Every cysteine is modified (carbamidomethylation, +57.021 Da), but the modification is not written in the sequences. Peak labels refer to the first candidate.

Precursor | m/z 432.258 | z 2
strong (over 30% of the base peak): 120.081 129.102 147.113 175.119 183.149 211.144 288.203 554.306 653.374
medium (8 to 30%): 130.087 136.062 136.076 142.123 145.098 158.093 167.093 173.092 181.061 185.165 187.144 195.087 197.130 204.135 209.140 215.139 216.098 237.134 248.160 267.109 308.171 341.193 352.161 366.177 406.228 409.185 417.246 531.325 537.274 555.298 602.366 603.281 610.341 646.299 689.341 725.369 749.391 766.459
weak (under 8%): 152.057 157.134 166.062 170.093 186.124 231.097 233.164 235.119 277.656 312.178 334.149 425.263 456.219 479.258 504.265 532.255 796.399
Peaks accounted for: 175.119 y1, 288.203 y2, 417.246 y3, 554.306 y4, 277.656 y4^2, 653.374 y5, 766.459 y6, 211.144 b2, 158.093 y1-NH3, 537.274 y4-NH3, 183.149 a2, 366.177 int VHE
Interpretation: PIVHELR (firm, 99%)
Modifications: none
Theoretical neutral mass: 862.5025 Da
Share of listed intensity explained: 39%
Bonds covered: 6 of 6
Source protein: Xaa-Pro aminopeptidase (pepP, B4F0P2)
Position in protein: 165-171
Taxon: Proteus mirabilis

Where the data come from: Species listed for the study: Candida albicans and Proteus mirabilis HI4320. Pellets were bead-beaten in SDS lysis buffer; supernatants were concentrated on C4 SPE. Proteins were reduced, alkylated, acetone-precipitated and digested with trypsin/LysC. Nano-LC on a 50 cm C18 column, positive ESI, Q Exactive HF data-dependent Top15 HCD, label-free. Sample details: strain: HI4320; medium: KBM cell culture medium; treatment: none (unconditioned medium); time: 5 h. Proteins were subjected to digestion with trypsin. The measurements were made on Q Exactive HF.